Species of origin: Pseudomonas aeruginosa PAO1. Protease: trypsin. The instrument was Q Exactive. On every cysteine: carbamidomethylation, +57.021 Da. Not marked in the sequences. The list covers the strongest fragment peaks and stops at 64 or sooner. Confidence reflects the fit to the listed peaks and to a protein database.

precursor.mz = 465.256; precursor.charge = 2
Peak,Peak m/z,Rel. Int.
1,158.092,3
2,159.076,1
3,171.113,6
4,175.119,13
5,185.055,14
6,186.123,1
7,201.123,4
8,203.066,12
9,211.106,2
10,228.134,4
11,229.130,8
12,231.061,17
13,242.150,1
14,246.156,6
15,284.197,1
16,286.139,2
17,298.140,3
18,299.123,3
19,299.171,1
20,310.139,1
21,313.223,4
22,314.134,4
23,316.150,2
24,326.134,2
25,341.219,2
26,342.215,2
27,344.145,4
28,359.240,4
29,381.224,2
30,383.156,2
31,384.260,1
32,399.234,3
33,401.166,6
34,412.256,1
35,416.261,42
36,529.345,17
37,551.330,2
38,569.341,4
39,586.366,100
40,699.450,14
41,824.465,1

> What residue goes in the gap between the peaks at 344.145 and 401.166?
The separation is 57.021, consistent with glycine (G) at residue mass 57.021.

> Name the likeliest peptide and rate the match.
{"DDIGLGIAR": "confident"}

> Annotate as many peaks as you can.
158.09 (y1-NH3), 171.11 (int(IG)), 175.12 (y1), 203.07 (a2), 228.13 (int(GLG)), 229.13 (y2-NH3), 231.06 (b2), 242.15 (int(GIA)), 246.16 (y2), 284.20 (int(IGL)), 286.14 (int(DIG)), 316.15 (a3), 326.13 (b3-H2O), 341.22 (int(IGLG)), 342.22 (y3-NH3), 344.15 (b3), 359.24 (y3), 383.16 (b4-H2O), 399.23 (y4-NH3), 401.17 (b4), 416.26 (y4), 529.35 (y5), 569.34 (y6-NH3), 586.37 (y6), 699.45 (y7)

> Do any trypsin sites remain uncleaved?
It has none.

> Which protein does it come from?
Porin B (oprB, Q51485), residues 364 to 372 (not unique: other genes encoding it, 1).